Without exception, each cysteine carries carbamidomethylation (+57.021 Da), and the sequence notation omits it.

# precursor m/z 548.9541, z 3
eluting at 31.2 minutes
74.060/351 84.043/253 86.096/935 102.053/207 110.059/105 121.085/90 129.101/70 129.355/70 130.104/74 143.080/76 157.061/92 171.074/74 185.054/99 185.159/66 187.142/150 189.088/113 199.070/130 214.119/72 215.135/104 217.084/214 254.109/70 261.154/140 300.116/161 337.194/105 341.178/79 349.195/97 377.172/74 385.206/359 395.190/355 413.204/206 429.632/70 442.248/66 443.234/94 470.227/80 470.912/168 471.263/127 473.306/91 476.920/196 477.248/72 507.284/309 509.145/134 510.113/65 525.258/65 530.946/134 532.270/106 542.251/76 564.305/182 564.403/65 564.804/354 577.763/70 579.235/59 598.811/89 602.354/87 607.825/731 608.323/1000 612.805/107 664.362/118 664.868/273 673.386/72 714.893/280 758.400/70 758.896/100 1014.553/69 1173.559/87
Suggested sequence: ESTLSNPDKAEIVNK [99%]
Molecular formula: C69H117N19O27
Precursor error: +2.3 ppm
Matched intensity: 56%
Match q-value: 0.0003
Protein match: NmrA-like domain-containing protein (L484_018564, W9QRT5)
Order taken from the database: P7-K9, I12-V13
Identified fragments: 608.323 (y11++ isotope); 86.096 (L/I immonium); 607.825 (y11++); 74.060 (y1++); 507.284 (y9++); 714.893 (y13++); 84.043 (E-H2O immonium); 217.084 (b2); 413.204 (b4-H2O); 564.305 (y10++); 300.116 (b3-H2O); 261.154 (y2); 199.070 (b2-H2O); 664.362 (y12++); 189.088 (a2); 337.194 (y6++); 758.896 (y14++ isotope); 473.306 (y4); 598.811 (y11-H2O++); 602.354 (y5); 214.119 (int VN); 673.386 (y6); 577.763 (b11-H2O++); 758.400 (y14++); 129.101 (y1-H2O)

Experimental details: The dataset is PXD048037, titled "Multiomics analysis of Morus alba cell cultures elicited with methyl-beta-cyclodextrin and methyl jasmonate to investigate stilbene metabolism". Derived from Morus alba. Sample conditions: material: suspension culture cells; extract: total protein, phenol extraction, tryptic digest. The digestion used trypsin. Peptides were fragmented with CID and the spectra were recorded on 6550 iFunnel Q-TOF LC/MS.